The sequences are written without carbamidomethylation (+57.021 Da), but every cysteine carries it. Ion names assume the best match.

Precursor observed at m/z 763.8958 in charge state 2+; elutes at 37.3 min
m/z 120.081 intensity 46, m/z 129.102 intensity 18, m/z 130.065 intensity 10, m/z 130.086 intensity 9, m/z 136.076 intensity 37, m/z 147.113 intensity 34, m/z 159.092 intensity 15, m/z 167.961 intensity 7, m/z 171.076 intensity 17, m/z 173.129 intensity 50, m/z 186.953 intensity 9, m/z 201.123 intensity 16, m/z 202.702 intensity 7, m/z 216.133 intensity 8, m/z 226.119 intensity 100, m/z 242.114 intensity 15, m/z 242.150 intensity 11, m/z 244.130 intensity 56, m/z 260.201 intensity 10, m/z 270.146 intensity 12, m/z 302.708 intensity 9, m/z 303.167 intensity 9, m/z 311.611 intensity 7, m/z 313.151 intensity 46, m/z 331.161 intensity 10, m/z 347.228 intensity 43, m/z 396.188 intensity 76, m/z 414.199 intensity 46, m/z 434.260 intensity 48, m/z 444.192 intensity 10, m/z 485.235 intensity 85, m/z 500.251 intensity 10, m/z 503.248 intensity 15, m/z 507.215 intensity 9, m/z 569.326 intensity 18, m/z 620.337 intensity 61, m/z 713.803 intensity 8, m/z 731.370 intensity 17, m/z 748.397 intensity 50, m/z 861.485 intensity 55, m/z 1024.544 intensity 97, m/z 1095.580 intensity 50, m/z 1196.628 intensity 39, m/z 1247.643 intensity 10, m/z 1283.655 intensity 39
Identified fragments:
147.113  y1
260.201  y2
347.228  y3
434.260  y4
620.337  y5
748.397  y6
861.485  y7
1024.544  y8
1095.580  y9
1196.628  y10
1283.655  y11
244.130  b2
331.161  b3
503.248  b5
129.102  y1-H2O
130.086  y1-NH3
731.370  y6-NH3
226.119  b2-H2O
313.151  b3-H2O
414.199  b4-H2O
485.235  b5-H2O
216.133  a2
303.167  a3
173.129  int(IS-CO)
201.123  int(IS)
242.150  int(LQ)
136.076  imm(Y)
159.092  imm(W)
Possible peptides:
* [+43.0058]-SISTAYLQWSSLK	90%
Monoisotopic mass: 1525.7777 Da; Backbone bonds with an ion: 11 of 12; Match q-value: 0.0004; Precursor neutral mass: 1525.777 Da

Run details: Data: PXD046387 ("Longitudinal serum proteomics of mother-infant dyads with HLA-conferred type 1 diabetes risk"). Species sampled: Homo sapiens. The sample: material: serum; clinical group: HLA-conferred type 1 diabetes risk. The enzyme used for digestion was trypsin. Spectra were recorded on Q Exactive HF using HCD fragmentation.